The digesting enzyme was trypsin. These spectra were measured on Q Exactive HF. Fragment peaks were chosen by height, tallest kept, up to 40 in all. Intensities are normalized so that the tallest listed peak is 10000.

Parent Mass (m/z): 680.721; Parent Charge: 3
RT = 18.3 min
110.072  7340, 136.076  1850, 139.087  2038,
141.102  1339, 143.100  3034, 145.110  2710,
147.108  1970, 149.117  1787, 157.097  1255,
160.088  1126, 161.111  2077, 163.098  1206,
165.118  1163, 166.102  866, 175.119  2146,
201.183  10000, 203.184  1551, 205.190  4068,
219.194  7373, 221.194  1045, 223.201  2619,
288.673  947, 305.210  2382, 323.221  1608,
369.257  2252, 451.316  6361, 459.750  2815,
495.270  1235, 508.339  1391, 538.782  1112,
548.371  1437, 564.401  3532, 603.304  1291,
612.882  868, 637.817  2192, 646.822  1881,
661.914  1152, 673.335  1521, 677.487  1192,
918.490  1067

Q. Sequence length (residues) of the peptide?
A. It contains 14 residues.

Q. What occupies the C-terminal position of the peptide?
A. Lysine, i.e. K.

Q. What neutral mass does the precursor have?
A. That works out to 2039.141 Da: (m/z − 1.00728) × 3.

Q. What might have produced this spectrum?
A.
1. [iTRAQ8plex]-RDVAGDASESALLK[iTRAQ8plex] | very high, 99%

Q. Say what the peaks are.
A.
mz,ion
288.673,b2^2+
305.210,whole tag
451.316,y1
459.750,b6^2+
495.270,b7^2+
538.782,b8^2+
564.401,y2
603.304,b9^2+
637.817,b10-H2O^2+
646.822,b10^2+
673.335,b11-H2O^2+
677.487,y3
918.490,b6